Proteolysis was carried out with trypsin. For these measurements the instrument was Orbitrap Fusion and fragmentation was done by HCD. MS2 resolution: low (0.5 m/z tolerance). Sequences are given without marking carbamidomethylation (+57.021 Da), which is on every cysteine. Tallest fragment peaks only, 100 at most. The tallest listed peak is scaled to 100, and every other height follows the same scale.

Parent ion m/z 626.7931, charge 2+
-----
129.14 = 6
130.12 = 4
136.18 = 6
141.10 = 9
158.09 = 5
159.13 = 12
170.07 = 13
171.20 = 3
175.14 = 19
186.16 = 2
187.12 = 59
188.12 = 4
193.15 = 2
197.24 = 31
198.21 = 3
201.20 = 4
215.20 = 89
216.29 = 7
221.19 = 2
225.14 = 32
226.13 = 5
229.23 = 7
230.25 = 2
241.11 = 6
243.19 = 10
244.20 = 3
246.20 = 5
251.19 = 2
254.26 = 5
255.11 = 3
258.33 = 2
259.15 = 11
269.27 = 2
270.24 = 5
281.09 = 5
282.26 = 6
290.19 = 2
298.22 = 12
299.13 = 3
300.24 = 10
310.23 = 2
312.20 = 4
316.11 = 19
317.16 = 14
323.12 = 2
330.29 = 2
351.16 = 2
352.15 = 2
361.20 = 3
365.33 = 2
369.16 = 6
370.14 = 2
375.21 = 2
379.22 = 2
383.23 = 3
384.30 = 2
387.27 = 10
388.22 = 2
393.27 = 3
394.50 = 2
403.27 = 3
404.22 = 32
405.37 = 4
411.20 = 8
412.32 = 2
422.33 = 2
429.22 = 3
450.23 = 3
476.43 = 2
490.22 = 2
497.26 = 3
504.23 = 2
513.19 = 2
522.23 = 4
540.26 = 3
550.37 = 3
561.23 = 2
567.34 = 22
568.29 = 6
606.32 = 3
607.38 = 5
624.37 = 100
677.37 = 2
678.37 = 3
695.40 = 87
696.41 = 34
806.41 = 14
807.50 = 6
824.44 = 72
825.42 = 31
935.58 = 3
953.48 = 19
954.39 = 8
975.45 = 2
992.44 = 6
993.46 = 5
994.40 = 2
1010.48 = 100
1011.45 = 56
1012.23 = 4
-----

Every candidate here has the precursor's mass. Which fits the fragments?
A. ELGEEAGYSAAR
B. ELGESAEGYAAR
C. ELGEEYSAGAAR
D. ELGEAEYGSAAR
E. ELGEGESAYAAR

A, namely ELGEEAGYSAAR.

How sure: very strong, 99%
Assigned peaks:
136.18: Imm-Y
158.09: y1-NH3
175.14: y1
215.20: a2
225.14: b2-H2O
229.23: y2-NH3
243.19: b2
246.20: y2
282.26: b3-H2O
300.24: b3
387.27: y4-NH3
388.22: y4-NH3 M+1
404.22: y4
405.37: y4 M+1
411.20: b4-H2O
412.32: b4-H2O M+1
429.22: b4
540.26: b5-H2O
550.37: y5-NH3
567.34: y5
568.29: y5 M+1
606.32: y6-H2O
607.38: y6-NH3
624.37: y6
677.37: y7-H2O
678.37: y7-NH3
695.40: y7
696.41: y7 M+1
806.41: y8-H2O
824.44: y8
825.42: y8 M+1
953.48: y9
954.39: y9 M+1
992.44: y10-H2O
1010.48: y10
1011.45: y10 M+1